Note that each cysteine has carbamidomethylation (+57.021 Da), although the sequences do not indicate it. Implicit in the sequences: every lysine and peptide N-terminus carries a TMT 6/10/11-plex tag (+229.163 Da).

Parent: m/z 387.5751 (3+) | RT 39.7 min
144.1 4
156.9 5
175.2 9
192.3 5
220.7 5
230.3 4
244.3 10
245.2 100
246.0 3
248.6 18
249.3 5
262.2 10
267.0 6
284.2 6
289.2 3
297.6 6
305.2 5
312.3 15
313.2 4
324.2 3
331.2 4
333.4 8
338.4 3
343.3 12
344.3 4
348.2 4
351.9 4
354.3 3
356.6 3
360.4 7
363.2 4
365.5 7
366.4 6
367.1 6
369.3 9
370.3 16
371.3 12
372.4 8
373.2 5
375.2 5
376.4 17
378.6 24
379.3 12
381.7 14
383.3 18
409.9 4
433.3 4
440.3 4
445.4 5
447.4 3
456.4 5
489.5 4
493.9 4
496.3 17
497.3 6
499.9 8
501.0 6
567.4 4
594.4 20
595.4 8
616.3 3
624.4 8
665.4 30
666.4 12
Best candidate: LPPGALAHR
Probability: 99%
Competing matches: none
Mods: only the fixed ones | Molecular formula: C50[13C]4H90N15[15N]O12 | Precursor mass error: +0.5 ppm | Matched intensity: 35% | Bond coverage: 8 of 8 | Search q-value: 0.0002 | Protein match: Ras and Rab interactor 1 (RIN1, Q13671) | Protein's organism: Homo sapiens | Order taken from the database: none
Fragment ions: 175.2 (y1 +R) | 312.3 (y2 +H) | 383.3 (y3 +A) | 496.3 (y4 +L) | 248.6 (y4++) | 567.4 (y5 +A) | 284.2 (y5++) | 624.4 (y6 +G) | 343.3 (b1 +L) | 440.3 (b2 +P) | 594.4 (b4 +PG) | 665.4 (b5 +A) | 333.4 (b5++) | 381.7 (prec-H2O+++) | 497.3 (y4 iso1) | 595.4 (b4 iso1) | 666.4 (b5 iso1)

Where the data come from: Biological source: Homo sapiens. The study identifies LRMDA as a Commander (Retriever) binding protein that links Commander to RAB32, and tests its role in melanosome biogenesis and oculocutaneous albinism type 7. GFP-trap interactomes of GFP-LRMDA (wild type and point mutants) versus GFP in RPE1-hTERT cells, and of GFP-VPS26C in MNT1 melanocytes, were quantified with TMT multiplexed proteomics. The sample: material: GFP-trap pulldown from cultured cells; treatment: GFP-trap pull-down; method: TMT 10plex, high-pH fractionated, SPS-MS3, Proteome Discoverer result file. Enzyme: trypsin. Fragmentation: CID. The fragment scans are low resolution (about ±0.5 m/z).